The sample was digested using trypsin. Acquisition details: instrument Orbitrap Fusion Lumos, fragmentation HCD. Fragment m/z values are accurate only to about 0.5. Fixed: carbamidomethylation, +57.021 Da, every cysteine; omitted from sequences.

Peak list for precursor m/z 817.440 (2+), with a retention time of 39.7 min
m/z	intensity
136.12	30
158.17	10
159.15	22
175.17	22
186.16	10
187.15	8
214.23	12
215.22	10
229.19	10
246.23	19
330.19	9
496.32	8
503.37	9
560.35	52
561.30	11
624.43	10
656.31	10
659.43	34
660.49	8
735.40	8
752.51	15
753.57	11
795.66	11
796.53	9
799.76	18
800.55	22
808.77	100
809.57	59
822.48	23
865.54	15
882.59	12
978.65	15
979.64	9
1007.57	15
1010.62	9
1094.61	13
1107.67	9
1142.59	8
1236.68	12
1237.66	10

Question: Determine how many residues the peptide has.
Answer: Its length is 13 residues.

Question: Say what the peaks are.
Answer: 175.17 = y1 +R | 496.32 = y4 +TYG | 624.43 = y5 +Q | 865.54 = y7 +LQ | 978.65 = y8 +L | 1107.67 = y9 +E | 1236.68 = y10 +E | 656.31 = b5 | 882.59 = b7 +LL | 1010.62 = b8 +Q | 158.17 = y1-NH3 | 735.40 = y6-NH3 | 214.23 = a2 or y2-H2O | 752.51 = y6 or b6-NH3 | 808.77 = prec-H2O^2+ | 136.12 = immonium Y | 979.64 = y8 iso1 | 1237.66 = y10 iso1

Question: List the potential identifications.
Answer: QLREELLQQTYGR, near certain

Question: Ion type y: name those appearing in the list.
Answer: y1, y4, y5, y7, y8, y9 and y10.

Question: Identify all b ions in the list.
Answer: b5, b7 and b8.